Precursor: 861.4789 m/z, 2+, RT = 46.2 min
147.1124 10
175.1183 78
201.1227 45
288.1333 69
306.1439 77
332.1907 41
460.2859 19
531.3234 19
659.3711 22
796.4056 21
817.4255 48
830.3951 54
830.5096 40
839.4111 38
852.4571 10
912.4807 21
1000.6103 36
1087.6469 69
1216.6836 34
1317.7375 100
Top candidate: GFTVTESGITVVAKGQK
ID confidence: 99%
Modified residues: none
Calculated monoisotopic mass: 1720.9359 Da
Precursor error: +4.2 ppm
Explained intensity: 68%
Bonds covered: 10 of 16
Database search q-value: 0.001
Fragment annotation:
147.1124 10 y1
175.1183 78 unassigned
201.1227 45 TV internal
288.1333 69 b3-H2O
306.1439 77 b3
332.1907 41 y3
460.2859 19 y4
531.3234 19 y5
659.3711 22 y13++
796.4056 21 unassigned
817.4255 48 unassigned
830.3951 54 unassigned
830.5096 40 y8
839.4111 38 unassigned
852.4571 10 unassigned
912.4807 21 unassigned
1000.6103 36 y10
1087.6469 69 y11
1216.6836 34 y12
1317.7375 100 y13

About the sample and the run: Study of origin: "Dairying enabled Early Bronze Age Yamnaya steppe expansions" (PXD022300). For digestion, trypsin was used. Spectra were acquired on Q Exactive HF.